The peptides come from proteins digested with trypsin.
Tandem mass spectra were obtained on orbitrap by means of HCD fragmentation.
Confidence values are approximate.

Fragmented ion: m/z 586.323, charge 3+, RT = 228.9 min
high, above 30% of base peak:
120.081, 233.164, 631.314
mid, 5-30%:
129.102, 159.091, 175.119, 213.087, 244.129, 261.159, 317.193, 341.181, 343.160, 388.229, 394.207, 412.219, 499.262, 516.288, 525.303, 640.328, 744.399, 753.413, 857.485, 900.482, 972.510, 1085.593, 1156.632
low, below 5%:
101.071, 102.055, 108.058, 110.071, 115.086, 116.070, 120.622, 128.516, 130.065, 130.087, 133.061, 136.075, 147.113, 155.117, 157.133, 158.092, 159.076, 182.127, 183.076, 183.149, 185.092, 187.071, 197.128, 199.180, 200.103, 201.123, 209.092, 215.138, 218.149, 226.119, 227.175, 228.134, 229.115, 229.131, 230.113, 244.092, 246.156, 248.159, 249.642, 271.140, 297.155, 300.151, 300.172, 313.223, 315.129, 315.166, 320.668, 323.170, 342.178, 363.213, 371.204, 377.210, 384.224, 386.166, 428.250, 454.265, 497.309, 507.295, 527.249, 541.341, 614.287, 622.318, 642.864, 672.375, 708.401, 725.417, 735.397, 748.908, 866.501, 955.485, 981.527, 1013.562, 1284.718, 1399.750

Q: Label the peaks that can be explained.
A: 175.119 (y1 +R); 246.156 (y2 +A); 317.193 (y3 +A); 388.229 (y4 +A); 516.288 (y5 +Q); 631.314 (y6 +D); 744.399 (y7 +L); 857.485 (y8 +L); 972.510 (y9 +D); 1085.593 (y10 +I); 1156.632 (y11 +A); 1284.718 (y12 +K); 642.864 (y12++); 1399.750 (y13 +D); 748.908 (y14++ +P); 261.159 (b2 +FL); 672.375 (b6); 900.482 (b8 +ID); 1013.562 (b9 +L); 158.092 (y1-NH3); 229.131 (y2-NH3); 371.204 (y4-NH3); 499.262 (y5-NH3); 614.287 (y6-NH3); 955.485 (y9-NH3); 384.224 (b7-H2O++); 233.164 (a2); 185.092 (int. PD-CO); 199.180 (int. LL-CO); 200.103 (int. QA); 213.087 (int. PD); 227.175 (int. LL); 244.092 (int. DQ); 244.129 (int. DK); 271.140 (int. QAA); 313.223 (int. KAI); 315.129 (int. DQA); 315.166 (int. DKA); 341.181 (int. PDK); 342.178 (int. QAAA); 386.166 (int. DQAA); 412.219 (int. PDKA); 428.250 (int. DKAI); 454.265 (int. LPDK); 525.303 (int. PDKAI); 640.328 (int. PDKAID); 101.071 (imm Q); 120.081 (imm F)

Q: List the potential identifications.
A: FLPDKAIDLLDQAAAR
Reliability: firm, 99%